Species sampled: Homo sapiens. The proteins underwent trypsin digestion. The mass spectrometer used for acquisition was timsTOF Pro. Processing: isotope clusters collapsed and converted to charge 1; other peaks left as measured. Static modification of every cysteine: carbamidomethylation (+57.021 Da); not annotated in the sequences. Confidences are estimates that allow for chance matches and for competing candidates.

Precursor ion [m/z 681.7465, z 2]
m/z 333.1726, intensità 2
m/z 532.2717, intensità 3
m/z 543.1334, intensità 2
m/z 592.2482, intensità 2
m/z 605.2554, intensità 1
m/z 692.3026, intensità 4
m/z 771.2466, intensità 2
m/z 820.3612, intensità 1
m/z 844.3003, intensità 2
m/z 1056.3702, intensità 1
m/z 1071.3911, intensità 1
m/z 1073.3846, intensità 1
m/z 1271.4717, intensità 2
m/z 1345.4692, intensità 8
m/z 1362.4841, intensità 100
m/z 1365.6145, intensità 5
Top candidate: NCMDIDECQR with a sodium ion in place of a proton (+21.982 Da) (unlocalised)
Confidence in the match: possible, 40%
Lower-ranked matches: none close
Precursor neutral mass: 1361.478 Da
Labelled peaks: 543.1334 -> b4 | 592.2482 -> y4 | 771.2466 -> b6 | 820.3612 -> y6 | 1071.3911 -> y8-NH3 | 1362.4841 -> precursor